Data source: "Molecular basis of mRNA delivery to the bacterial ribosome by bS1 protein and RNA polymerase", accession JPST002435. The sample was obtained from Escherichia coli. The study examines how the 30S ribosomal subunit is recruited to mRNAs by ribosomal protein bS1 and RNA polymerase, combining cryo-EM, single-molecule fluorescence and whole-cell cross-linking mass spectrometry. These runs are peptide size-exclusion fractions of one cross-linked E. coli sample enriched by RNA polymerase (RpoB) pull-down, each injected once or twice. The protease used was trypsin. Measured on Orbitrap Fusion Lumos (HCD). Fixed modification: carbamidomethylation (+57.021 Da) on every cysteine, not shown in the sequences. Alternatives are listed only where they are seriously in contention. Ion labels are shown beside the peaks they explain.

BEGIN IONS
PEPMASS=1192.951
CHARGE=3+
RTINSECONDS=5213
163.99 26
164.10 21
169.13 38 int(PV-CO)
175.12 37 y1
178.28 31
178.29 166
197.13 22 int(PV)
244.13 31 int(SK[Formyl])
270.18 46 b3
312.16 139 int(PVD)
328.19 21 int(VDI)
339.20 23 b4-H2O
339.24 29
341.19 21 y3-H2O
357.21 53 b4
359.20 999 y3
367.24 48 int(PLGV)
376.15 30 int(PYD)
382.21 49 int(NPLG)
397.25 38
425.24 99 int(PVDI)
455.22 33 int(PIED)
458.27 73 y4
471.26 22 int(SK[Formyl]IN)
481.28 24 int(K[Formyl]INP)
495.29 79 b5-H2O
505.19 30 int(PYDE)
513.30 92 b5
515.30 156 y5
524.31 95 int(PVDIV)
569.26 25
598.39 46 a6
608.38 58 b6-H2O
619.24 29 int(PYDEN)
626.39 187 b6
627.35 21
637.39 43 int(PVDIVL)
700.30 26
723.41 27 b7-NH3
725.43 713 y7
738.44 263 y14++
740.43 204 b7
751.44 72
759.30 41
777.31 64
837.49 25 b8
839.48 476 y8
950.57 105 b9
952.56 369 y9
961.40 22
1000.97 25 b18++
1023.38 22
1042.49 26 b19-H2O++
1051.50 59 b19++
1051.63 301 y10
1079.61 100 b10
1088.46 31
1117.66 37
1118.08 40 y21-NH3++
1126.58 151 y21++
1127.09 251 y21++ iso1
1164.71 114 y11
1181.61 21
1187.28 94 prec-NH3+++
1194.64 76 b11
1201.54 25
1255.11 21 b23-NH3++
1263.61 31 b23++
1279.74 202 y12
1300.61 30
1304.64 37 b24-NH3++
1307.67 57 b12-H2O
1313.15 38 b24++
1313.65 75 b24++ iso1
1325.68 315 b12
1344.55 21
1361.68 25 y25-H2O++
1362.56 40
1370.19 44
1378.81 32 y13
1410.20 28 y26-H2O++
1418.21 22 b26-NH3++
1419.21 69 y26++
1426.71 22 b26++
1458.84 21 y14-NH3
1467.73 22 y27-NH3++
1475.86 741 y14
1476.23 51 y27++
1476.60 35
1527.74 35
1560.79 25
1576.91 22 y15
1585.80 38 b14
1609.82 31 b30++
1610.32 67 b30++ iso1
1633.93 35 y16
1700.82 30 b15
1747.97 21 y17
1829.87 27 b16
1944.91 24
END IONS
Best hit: GVISK[Formyl]INPIEDMPYDENGTPVDIVLNPLGVPSR
Chance of being right: 0.90
PTMs: formylation on K5
Formula: C158H254N40O52S
Calculated mass: 3575.8181 Da
Matched intensity: 89%
Cleavages seen: 27 of 32
Source protein: DNA-directed RNA polymerase subunit beta (rpoB, P0A8V4)
Taxon: Escherichia coli
Observed mass: 3575.831 Da
Residues the ladder does not order: G1-I3, P13-Y14, P27-L28, P31-S32